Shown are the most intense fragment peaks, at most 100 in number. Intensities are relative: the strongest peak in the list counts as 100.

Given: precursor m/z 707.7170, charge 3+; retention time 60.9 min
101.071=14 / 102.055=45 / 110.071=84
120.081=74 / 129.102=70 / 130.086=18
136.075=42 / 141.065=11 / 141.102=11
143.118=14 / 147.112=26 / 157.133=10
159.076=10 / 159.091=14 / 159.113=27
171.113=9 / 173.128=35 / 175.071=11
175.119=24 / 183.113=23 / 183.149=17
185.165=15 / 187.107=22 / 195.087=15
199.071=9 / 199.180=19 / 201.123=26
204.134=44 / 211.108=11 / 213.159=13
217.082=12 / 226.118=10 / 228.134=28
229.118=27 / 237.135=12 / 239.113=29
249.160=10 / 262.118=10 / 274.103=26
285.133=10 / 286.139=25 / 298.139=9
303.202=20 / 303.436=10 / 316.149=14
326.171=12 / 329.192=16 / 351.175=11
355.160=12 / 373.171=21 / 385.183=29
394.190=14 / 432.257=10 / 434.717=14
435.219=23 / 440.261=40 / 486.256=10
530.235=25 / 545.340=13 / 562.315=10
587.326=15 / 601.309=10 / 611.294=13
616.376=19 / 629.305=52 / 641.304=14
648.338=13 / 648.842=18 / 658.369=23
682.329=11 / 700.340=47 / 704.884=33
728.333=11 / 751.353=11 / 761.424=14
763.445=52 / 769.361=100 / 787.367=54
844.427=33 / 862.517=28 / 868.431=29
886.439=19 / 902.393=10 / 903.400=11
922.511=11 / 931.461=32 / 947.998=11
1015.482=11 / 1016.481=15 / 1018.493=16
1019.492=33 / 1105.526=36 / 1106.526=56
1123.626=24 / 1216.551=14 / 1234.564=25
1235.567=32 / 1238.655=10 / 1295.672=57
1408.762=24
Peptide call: LNSGEVIIGDGGFVFALEKR
Confidence: confident
PTMs: none
Calculated monoisotopic mass: 2120.1266 Da
Mass error: +1.2 ppm
Matched intensity: 26%
Bond coverage: 12 of 19
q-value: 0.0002
Order taken from the database: L1-N2, S3-V6, G11-F13, E18-K19
Ion assignments:
102.055	imm(E)
120.081	imm(F)
175.119	y1
211.108	b2-NH3
228.134	b2
262.118	internal-GGF
274.103	internal-SGE
286.139	internal-GEV
298.139	b3-NH3
355.160	b4-NH3
373.171	internal-SGEV
432.257	y3
545.340	y4
562.315	y10^2
616.376	y5
648.338	y12^2
648.842	y12^2 iso1
704.884	y13^2
761.424	y14^2
763.445	y6
862.517	y7
1123.626	y10
1238.655	y11
1295.672	y12
1408.762	y13
Probable co-eluting peptide: HTFSGVASVESSSGEAFHVGK, charge 3, m/z 707.34; its peaks: y1 147.112, y2 204.134, b2 239.113, y3 303.202, y4 440.261, b5 530.235, y5 587.326, b6 629.305, y6 658.369, b7 700.340, b8 787.367, y8 844.427, b9 886.439, y9 931.461, b10 1015.482, y10 1018.493, y11 1105.526, y12 1234.564

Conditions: Digestion: trypsin. Instrument: Q Exactive HF-X.